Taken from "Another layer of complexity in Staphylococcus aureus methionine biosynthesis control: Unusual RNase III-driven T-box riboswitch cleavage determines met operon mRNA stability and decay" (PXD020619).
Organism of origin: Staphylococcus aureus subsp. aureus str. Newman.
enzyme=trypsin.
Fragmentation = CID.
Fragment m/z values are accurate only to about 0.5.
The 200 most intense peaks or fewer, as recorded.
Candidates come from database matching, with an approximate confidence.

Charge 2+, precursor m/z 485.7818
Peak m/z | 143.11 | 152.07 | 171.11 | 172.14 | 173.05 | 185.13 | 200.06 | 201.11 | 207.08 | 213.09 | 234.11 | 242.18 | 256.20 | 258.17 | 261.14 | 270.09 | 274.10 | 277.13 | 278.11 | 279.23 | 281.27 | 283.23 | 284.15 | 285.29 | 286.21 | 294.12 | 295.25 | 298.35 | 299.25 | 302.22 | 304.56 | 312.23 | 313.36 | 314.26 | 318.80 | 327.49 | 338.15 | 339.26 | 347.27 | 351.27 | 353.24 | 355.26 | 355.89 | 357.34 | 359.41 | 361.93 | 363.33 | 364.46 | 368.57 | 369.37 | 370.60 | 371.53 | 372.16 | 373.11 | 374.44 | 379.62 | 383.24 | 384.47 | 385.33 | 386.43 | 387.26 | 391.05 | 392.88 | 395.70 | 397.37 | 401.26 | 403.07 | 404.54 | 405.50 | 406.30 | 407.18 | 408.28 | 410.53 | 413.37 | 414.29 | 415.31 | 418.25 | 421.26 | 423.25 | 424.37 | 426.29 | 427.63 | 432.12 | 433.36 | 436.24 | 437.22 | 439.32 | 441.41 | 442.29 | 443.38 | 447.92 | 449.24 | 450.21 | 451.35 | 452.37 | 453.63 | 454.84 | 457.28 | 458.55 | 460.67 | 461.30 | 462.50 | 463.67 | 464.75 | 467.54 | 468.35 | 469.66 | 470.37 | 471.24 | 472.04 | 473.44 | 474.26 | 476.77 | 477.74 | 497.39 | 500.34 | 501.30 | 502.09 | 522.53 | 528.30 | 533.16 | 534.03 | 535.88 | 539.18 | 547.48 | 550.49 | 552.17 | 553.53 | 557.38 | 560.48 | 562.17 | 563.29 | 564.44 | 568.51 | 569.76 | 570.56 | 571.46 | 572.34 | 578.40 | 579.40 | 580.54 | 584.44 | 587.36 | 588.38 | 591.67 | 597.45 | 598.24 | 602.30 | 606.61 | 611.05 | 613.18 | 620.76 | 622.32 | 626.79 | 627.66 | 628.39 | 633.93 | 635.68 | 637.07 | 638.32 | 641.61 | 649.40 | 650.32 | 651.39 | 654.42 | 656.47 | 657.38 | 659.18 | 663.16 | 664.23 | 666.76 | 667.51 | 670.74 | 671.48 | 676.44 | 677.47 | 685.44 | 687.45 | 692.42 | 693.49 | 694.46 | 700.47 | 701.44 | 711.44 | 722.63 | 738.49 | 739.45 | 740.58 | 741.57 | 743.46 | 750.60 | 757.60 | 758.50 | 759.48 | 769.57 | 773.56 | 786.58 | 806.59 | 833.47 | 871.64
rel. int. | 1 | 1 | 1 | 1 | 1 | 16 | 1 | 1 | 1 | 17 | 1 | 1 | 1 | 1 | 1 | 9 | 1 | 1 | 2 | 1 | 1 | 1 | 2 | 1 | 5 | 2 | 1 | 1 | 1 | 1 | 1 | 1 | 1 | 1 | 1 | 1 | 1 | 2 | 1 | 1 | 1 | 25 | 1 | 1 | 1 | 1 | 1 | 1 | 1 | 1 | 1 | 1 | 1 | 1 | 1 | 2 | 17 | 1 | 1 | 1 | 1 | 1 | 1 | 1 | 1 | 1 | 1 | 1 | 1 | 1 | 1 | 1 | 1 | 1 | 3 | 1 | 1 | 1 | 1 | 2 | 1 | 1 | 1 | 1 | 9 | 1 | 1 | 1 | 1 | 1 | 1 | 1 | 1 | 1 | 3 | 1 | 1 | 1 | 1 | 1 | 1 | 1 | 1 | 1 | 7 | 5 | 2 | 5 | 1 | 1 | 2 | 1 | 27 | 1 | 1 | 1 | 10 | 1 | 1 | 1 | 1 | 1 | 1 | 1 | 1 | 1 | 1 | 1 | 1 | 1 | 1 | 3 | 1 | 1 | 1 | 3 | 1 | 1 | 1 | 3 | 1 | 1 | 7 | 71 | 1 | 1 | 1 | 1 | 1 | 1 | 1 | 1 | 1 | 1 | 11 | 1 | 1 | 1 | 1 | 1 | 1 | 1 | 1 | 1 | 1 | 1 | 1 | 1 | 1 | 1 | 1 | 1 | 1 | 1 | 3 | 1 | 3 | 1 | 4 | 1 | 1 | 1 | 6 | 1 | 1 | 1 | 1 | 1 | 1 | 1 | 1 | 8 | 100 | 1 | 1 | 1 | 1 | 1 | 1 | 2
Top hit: VLGISSQTR[+10.0083] (99%)
Modified residues: a heavy SILAC label on R9 | Molecular formula: C34[13C]6H73N9[15N]4O14 | Calculated monoisotopic mass: 969.5483 Da | Precursor error: +0.8 ppm | Share of listed intensity explained: 67% | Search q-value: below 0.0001 | Source protein: Sigma factor sigB regulation protein (rsbU, A0A0H3KE27) | Residues: 244-252 | Protein's organism: Staphylococcus aureus | Measured neutral mass: 969.549 Da
Peak assignments: 185.13: y1, 286.21: y2, 414.29: y3, 501.30: y4, 588.38: y5, 701.44: y6, 758.50: y7, 871.64: y8, 436.24: y8^2, 213.09: b2, 270.09: b3, 383.24: b4, 470.37: b5, 685.44: b7, 452.37: b5-18, 355.26: a4, 476.77: parent-18^2, 415.31: y3+i, 471.24: b5+i, 759.48: y7+i